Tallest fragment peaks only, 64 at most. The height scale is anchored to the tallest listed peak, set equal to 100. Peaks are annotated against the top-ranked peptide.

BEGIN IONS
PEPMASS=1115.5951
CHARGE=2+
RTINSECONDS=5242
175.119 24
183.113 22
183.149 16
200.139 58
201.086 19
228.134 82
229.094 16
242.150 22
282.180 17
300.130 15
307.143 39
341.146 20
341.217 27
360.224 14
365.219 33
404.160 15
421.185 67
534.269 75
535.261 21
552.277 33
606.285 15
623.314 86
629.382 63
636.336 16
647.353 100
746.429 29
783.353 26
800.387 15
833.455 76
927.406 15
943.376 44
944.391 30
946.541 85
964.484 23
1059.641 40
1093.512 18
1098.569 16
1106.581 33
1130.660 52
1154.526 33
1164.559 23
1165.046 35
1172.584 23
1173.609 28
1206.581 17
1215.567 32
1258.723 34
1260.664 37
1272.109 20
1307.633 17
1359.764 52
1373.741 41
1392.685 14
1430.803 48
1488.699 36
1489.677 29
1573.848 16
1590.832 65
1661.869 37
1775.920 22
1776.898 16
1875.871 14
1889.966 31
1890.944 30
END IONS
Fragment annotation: 200.139: a2, 228.134: b2, 229.094: int(NN), 300.130: int(NNA), 307.143: y2, 341.217: b3, 404.160: y3-NH3, 421.185: y3, 534.269: y4, 552.277: b5-NH3, 623.314: b6-NH3, 647.353: y5, 746.429: y6, 783.353: b7-NH3, 833.455: y7, 946.541: y8, 1106.581: parent-H2O++, 1130.660: y10, 1154.526: b11-NH3, 1258.723: y11, 1359.764: y12, 1430.803: y13, 1590.832: y14, 1661.869: y15, 1775.920: y16, 1889.966: y17
Sequence: QVINNAC[+57.0215]ATQAILSVLLNC[+57.0215]K
Match probability: 90%
Not ruled out: n/a
PTMs: carbamidomethylation on C7 and carbamidomethylation on C19 | Molecular formula: C94H164N28O30S2 | Matched intensity: 57% | Backbone bonds with an ion: 16 of 19 | Protein match: Ubiquitin carboxyl-terminal hydrolase (100113979, A0A7M7GH14) | Protein positions: 82-101 | Organism: Nasonia vitripennis | Precursor neutral mass: 2229.176 Da | Order taken from the database: Q1-V2, A11-I12, C19-K20

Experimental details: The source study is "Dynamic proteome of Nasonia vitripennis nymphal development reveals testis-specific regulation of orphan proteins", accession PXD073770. Species sampled: Nasonia vitripennis. Enzymatic digestion was performed using trypsin. Analysis was carried out on Q Exactive HF.